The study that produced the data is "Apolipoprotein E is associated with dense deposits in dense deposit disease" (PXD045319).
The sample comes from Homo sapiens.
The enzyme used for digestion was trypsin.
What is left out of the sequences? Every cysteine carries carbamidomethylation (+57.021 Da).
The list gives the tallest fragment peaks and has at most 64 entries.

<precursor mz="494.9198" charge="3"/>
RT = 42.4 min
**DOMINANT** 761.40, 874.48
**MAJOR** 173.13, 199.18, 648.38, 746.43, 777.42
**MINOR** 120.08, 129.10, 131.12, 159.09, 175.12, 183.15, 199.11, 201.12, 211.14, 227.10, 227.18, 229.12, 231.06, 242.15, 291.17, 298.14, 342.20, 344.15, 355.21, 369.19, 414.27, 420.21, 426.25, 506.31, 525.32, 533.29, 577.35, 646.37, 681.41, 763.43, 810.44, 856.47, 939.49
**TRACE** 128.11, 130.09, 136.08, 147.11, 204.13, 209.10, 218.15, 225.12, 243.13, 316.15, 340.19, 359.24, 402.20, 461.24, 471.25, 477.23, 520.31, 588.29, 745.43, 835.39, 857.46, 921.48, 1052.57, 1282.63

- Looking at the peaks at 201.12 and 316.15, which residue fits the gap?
  Gap 115.03: aspartate (D), residue mass 115.03.

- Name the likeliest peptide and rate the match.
  SIDDLEEK[+27.9949]VAHAK (very likely, 90%)

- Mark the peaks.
  129.10 y1-18, 130.09 y1-17, 147.11 y1, 173.13 a2, 201.12 b2, 218.15 y2, 298.14 b3-18, 316.15 b3, 355.21 y3, 426.25 y4, 461.24 y8-18^2, 525.32 y5, 681.41 y6, 810.44 y7, 921.48 y8-18, 939.49 y8, 1052.57 y9, 1282.63 y11

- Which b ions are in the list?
  b2 and b3.

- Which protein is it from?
  Isoform 2 of Tropomyosin alpha-1 chain (TPM1, P09493-2), residues 196 to 208 (other genes whose proteins hold it: 1).